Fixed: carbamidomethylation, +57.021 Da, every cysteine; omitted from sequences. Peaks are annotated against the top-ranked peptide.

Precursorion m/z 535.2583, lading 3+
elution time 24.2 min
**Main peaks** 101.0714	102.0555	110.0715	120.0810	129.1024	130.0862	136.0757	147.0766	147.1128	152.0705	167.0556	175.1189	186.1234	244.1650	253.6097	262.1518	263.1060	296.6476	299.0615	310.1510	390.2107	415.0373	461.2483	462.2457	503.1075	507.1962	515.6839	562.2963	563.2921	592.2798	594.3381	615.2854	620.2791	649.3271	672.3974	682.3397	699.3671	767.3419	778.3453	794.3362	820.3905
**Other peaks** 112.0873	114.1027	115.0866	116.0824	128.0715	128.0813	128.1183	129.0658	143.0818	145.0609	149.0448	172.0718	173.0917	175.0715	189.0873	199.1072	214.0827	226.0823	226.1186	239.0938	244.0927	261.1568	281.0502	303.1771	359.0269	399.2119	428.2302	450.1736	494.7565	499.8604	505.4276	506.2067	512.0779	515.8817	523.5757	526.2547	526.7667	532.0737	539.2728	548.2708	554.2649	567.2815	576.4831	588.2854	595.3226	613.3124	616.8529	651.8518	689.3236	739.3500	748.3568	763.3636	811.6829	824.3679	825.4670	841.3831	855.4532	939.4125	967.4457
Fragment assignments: 175.1189 [y1], 262.1518 [y2], 390.2107 [y3], 461.2483 [y4], 562.2963 [y5], 649.3271 [y6], 763.3636 [y7], 820.3905 [y8], 967.4457 [y9], 841.3831 [b9], 226.0823 [b3-NH3], 450.1736 [b5-NH3], 506.2067 [b6-H2O], 507.1962 [b6-NH3], 253.6097 [b6-H2O^2], 620.2791 [b7-NH3], 310.1510 [b7-H2O^2], 767.3419 [b8-NH3], 824.3679 [b9-NH3], 101.0714 [a1], 110.0715 [immonium H], 112.0873 [immonium R-NH3], 120.0810 [immonium F]
Peptide: QGGSHGLFGNSTAQSR (prob. 99%)
Mods: none; Chemical formula: C65H102N24O24; Calculated monoisotopic mass: 1602.7499 Da; Precursor error: +2.0 ppm; Explained intensity: 32%; Source protein: Trinucleotide repeat-containing gene 6B protein (TNRC6B, Q9UPQ9); Order taken from the database: Q1-L7

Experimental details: The sample was taken from Homo sapiens. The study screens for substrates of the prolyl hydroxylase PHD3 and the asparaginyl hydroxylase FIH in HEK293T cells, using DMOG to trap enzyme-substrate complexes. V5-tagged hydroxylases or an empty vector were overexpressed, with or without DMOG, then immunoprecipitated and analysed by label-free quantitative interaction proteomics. Sample conditions: strain: HEK293T; medium: DMEM with 10% fetal calf serum and 2 mM glutamine; method: Q Exactive, HCD, label-free. The protein sample was treated with trypsin for digestion. MS/MS fragmentation: HCD.